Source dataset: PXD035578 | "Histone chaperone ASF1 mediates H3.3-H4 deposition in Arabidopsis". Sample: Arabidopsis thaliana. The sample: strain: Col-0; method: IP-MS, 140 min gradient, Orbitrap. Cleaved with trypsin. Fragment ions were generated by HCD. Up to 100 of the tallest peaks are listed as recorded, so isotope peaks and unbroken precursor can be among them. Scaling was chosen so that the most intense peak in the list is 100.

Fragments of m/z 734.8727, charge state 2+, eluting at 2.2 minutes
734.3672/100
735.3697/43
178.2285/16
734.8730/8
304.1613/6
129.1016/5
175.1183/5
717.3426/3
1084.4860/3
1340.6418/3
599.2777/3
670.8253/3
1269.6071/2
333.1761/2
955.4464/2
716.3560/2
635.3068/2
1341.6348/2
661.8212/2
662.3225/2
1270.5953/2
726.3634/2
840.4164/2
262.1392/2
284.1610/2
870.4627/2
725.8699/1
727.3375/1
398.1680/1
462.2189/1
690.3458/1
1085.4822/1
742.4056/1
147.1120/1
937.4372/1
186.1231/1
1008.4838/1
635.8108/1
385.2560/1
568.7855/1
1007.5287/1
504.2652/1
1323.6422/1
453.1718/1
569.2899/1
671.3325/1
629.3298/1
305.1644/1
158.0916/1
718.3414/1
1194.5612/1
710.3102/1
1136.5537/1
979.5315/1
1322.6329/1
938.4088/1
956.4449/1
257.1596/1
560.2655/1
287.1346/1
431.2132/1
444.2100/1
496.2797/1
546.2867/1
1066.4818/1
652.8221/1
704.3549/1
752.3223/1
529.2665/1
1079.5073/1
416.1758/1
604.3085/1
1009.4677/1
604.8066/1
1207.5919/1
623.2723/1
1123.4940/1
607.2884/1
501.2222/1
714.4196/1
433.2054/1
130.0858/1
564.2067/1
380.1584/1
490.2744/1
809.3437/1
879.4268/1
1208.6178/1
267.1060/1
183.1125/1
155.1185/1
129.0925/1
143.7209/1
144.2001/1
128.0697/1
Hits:
1. KAGKEDIQHEADK, 99%
Modified residues: none
Calculated monoisotopic mass: 1467.7318 Da
Precursor error: -0.6 ppm
Bond coverage: 12 of 12
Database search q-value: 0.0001
Precursor neutral mass: 1467.731 Da
Residues the ladder does not order: none
What each peak is: 734.8730 = precursor(2+) | 129.1016 = y(1)-H2O | 1084.4860 = y(9) | 1340.6418 = y(12) | 599.2777 = y(5) | 670.8253 = y(12)(2+) | 1269.6071 = y(11) | 333.1761 = y(3) | 955.4464 = y(8) | 635.3068 = y(11)(2+) | 1341.6348 = y(12) iso1 | 661.8212 = b(12)(2+) | 662.3225 = b(12)(2+) iso1 | 726.3634 = precursor-NH3(2+) | 840.4164 = y(7) | 262.1392 = y(2) | 870.4627 = b(8) | 725.8699 = precursor-H2O(2+) | 727.3375 = y(6) | 462.2189 = y(4) | 1085.4822 = y(9) iso1 | 742.4056 = b(7) | 147.1120 = y(1) | 937.4372 = y(8)-H2O | 186.1231 = int(GK) | 635.8108 = y(11)(2+) iso1 | 385.2560 = b(4) | 568.7855 = b(10)(2+) | 1007.5287 = b(9) | 504.2652 = b(9)(2+) | 1323.6422 = b(12) iso1 | 453.1718 = int(HEAD) | 569.2899 = b(10)(2+) iso1 | 671.3325 = y(12)(2+) iso1 | 629.3298 = b(6) | 1194.5612 = y(10)-H2O | 710.3102 = y(6)-NH3 | 1136.5537 = b(10) | 979.5315 = a(9) | 1322.6329 = b(12) | 938.4088 = y(8)-NH3 | 956.4449 = y(8) iso1 | 257.1596 = b(3) | 560.2655 = b(10)-NH3(2+) | 444.2100 = y(4)-H2O | 496.2797 = b(5)-H2O | 1066.4818 = y(9)-H2O | 652.8221 = b(12)-H2O(2+) | 604.3085 = b(11)(2+) | 604.8066 = b(11)(2+) iso1 | 1207.5919 = b(11) | 130.0858 = y(1)-NH3 | 267.1060 = int(HE) | 183.1125 = b(2)-NH3